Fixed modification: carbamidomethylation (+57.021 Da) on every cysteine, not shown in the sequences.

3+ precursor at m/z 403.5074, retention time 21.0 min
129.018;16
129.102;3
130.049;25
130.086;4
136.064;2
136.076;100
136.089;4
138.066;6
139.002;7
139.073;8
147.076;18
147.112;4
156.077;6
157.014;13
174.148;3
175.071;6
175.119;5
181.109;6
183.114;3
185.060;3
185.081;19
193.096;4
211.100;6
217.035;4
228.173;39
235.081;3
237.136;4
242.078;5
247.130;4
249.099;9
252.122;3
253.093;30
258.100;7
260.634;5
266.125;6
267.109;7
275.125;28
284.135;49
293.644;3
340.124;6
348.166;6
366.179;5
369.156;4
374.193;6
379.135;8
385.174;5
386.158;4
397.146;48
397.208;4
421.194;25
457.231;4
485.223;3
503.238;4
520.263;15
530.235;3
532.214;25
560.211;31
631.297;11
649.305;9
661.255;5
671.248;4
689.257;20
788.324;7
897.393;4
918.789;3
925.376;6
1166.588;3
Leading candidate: HDSGYEVHHQ
ID confidence: 0.99
Not ruled out: none
Modified residues: none | Chemical formula: C51H69N17O18 | Theoretical neutral mass: 1207.5006 Da | Intensity explained: 70% | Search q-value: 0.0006 | From protein: Amyloid-beta precursor protein (APP, P05067) | Residues: 677-686 | Organism: Homo sapiens | Termini: one end was not made by the enzyme | Residues the ladder does not order: H1-D2
Identified fragments: y1 147.08, y2 284.14, y3 421.19, y3++ 211.10, y4 520.26, y4++ 260.63, y5 649.31, b2 253.09, b3 340.12, b4 397.15, b5 560.21, b6 689.26, b7 788.32, b8 925.38, y1-NH3 130.05, y2-H2O 266.13, y2-NH3 267.11, y4-NH3 503.24, y4-NH3++ 252.12, y5-H2O 631.30, b2-H2O 235.08, b4-H2O 379.14, b6-H2O 671.25, a5 532.21, a6 661.26, VH internal 237.14, HH-CO internal 247.13, HH internal 275.13, EVH-H2O internal 348.17, EVH internal 366.18, VHH internal 374.19, Imm-Y 136.08

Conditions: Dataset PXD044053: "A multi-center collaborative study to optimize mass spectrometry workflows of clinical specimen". The sample comes from Homo sapiens. The proteins were cleaved with trypsin. These are HCD spectra.